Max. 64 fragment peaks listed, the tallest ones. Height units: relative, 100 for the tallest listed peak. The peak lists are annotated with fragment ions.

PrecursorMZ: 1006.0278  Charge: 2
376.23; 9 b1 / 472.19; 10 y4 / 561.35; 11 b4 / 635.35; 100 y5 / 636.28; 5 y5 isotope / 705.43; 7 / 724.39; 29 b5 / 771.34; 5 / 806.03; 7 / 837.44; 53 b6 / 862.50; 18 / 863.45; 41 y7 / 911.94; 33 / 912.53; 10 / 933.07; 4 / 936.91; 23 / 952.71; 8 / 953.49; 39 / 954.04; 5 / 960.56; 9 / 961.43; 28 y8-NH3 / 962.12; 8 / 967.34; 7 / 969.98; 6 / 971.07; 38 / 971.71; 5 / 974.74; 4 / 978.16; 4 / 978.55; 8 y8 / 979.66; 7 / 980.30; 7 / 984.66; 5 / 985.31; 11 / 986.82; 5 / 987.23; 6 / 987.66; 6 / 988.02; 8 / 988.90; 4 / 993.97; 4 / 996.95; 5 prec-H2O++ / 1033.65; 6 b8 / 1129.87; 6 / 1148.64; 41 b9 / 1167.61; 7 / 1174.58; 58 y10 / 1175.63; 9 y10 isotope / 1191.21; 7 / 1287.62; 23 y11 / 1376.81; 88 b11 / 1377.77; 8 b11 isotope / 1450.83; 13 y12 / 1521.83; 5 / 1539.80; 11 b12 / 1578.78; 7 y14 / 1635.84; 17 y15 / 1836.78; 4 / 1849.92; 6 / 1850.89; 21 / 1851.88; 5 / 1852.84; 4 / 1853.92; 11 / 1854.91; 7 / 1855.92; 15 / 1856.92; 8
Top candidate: (+304.21)-AGGAYLPVDLDYPAER (99%)
Mods: a TMTpro tag on the N-terminus
Share of listed intensity explained: 59%
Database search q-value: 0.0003
Taxon: Streptomyces formicae
Precursor neutral mass: 2010.041 Da
Order not fixed by the main ion series: G3-A4, P7-V8, L10-D11, P13-R16

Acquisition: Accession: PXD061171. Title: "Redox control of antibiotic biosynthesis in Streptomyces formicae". The sample was obtained from Streptomyces formicae. Sample details: material: whole-cell biomass; medium: SFM agar; time: 5 days growth. Digestion was done with trypsin. Fragmentation: CID; instrument: Orbitrap Eclipse. Fragment m/z values are accurate only to about 0.5.